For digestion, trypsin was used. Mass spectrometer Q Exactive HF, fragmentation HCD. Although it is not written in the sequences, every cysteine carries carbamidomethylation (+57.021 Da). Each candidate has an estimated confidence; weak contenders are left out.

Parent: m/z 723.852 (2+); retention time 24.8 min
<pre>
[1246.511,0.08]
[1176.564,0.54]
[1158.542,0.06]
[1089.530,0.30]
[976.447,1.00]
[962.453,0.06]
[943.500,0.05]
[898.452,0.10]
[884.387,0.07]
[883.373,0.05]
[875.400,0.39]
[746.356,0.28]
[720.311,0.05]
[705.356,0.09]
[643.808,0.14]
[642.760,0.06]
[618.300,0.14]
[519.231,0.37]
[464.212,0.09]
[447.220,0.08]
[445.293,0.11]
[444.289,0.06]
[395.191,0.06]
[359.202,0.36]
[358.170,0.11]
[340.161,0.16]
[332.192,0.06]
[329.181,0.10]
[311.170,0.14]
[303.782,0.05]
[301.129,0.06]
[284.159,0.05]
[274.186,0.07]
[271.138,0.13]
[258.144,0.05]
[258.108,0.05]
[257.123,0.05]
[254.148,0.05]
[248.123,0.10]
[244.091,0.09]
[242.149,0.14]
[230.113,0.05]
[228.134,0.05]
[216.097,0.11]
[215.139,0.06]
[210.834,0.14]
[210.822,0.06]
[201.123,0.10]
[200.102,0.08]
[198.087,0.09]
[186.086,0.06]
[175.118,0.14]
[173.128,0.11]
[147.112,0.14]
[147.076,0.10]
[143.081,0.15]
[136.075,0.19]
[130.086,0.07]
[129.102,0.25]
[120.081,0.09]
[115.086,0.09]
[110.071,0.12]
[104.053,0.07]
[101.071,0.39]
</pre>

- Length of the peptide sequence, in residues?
  The peptide has 13 residues.

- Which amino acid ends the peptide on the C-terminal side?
  R = arginine.

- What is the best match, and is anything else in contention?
  AAQSLTEQVCPSR
Match probability: 0.99

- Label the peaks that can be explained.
  y1 (175.118) | y3 (359.202) | y4 (519.231) | y5 (618.300) | y6 (746.356) | y7 (875.400) | y8 (976.447) | y9 (1089.530) | y10 (1176.564) | b2 (143.081) | b3 (271.138) | b4 (358.170) | y10-H2O (1158.542) | y11-H2O²⁺ (643.808) | b4-H2O (340.161) | a2 (115.086) | int(SL-CO) (173.128) | int(QS-H2O) (198.087) | int(AQ) (200.102) | int(SL) (201.123) | int(LT) (215.139) | int(QS) (216.097) | int(QV) (228.134) | int(EQ-CO) (230.113) | int(EQ) (258.108) | int(QSL-H2O) (311.170) | int(QSL) (329.181) | Q immonium (101.071)

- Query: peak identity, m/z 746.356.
  The peak at m/z 746.356 belongs to y6, i.e. the last 6 residues (QVCPSR), charge 1+.

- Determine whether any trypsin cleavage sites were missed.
  There are none.